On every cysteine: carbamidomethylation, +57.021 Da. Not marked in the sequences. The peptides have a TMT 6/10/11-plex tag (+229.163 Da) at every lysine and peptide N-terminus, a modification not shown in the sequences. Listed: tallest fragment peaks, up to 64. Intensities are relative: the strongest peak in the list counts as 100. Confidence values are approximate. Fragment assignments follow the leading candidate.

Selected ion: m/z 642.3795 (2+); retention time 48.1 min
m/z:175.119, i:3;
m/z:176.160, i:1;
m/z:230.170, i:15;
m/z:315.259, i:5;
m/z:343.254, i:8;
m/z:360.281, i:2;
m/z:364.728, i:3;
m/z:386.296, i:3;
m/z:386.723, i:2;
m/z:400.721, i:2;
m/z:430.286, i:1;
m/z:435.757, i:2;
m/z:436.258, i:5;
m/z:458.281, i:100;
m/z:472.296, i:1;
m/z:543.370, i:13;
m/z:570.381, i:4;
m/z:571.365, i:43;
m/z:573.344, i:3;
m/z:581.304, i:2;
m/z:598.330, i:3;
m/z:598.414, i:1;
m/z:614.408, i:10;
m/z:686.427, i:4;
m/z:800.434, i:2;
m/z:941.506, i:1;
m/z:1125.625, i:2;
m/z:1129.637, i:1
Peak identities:
* 175.119 = y1 +R
* 598.330 = y5
* 941.506 = y8 +ETL
* 343.254 = b1 +L
* 472.296 = b2 +E
* 573.344 = b3 +T
* 686.427 = b4 +L
* 581.304 = y5-NH3
* 315.259 = a1
* 230.170 = cleaved tag
First choice: LETLPPQTR
Conf.: 90%
PTMs: only the fixed ones | Formula: C54[13C]4H99N14[15N]O17 | Calculated mass: 1282.7448 Da | Error: -0.3 ppm | Backbone bonds with an ion: 5 of 8 | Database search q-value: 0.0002 | From protein: Protein flightless-1 (fliI, Q24020) | Organism: Drosophila melanogaster | Precursor neutral mass: 1282.744 Da

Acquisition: Organism of origin: Drosophila melanogaster. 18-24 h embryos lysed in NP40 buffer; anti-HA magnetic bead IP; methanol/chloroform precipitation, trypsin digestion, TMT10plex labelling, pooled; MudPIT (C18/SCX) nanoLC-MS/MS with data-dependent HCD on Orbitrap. Sample conditions: material: embryos; time: 18-24 h after egg laying; extract: anti-HA immunoprecipitation; mixed conditions: BRWD3-HA IP and Oregon-R control IP, 3 replicates each. Digestion enzyme: trypsin. The measurements used Orbitrap Fusion as the mass spectrometer and HCD for fragmentation.